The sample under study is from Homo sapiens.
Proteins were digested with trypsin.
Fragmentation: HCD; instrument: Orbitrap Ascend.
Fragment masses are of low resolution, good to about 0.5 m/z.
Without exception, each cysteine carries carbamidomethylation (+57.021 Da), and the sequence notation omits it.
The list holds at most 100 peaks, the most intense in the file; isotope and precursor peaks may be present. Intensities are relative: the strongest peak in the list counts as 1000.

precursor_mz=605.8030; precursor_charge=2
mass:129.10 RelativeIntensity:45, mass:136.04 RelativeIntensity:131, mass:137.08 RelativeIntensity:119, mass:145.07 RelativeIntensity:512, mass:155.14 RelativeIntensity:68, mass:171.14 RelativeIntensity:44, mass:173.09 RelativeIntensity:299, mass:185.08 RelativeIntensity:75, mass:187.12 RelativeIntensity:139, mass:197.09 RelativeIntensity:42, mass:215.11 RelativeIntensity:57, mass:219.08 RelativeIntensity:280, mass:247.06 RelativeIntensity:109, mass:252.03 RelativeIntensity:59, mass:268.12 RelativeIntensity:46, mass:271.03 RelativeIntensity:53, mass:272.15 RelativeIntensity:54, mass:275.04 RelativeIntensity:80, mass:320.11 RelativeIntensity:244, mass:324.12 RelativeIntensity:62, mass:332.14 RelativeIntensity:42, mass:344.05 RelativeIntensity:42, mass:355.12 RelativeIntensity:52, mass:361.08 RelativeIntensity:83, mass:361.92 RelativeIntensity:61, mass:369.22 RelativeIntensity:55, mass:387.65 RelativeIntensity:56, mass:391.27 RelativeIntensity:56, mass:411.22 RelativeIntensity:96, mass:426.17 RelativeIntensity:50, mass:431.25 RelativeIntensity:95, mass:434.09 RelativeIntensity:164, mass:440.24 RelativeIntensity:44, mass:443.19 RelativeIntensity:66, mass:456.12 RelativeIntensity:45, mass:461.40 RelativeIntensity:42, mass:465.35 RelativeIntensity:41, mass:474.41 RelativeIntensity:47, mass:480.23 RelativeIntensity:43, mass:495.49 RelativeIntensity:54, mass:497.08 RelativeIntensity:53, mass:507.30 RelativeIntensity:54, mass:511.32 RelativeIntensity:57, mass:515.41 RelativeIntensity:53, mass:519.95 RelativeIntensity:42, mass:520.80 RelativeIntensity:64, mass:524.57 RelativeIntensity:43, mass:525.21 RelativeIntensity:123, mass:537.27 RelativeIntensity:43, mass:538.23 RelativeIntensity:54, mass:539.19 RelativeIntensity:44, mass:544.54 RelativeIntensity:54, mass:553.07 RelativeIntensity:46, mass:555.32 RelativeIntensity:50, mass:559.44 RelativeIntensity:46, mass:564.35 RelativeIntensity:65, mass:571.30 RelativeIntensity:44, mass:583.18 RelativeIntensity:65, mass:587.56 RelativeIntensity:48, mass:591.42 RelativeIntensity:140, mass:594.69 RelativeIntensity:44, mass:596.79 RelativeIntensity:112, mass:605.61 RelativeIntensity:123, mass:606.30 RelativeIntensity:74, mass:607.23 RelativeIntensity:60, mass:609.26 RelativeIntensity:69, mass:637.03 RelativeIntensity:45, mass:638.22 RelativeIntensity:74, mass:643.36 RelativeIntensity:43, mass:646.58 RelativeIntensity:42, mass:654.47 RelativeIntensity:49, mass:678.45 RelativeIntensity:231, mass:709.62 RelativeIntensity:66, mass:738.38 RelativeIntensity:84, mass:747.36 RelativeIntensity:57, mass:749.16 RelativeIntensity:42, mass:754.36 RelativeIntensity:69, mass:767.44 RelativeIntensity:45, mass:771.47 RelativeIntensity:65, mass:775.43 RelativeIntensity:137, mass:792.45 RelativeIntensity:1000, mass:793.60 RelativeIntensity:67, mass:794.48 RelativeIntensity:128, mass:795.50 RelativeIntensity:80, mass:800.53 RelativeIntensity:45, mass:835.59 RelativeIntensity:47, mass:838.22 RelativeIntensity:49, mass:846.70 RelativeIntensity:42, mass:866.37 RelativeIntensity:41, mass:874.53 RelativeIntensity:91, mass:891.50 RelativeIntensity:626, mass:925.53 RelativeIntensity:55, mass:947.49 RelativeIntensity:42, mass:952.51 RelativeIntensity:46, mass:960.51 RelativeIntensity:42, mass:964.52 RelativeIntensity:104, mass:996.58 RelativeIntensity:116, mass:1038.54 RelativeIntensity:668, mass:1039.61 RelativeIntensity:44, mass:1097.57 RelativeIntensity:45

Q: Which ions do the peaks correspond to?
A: 268.12 = y2 +IK(+8.01); 431.25 = y3 +Y; 591.42 = y4 +C; 678.45 = y5 +S; 792.45 = y6 +N; 891.50 = y7 +V; 1038.54 = y8 +F; 173.09 = b2 +TA; 320.11 = b3 +F; 775.43 = y6-NH3; 874.53 = y7-NH3; 145.07 = a2; 391.27 = a4; 596.79 = precursor-H2O(2+); 136.04 = imm. Y; 793.60 = y6 isotope

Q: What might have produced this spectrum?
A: TAFVNSCYIK(+8.01) (confidence 99%)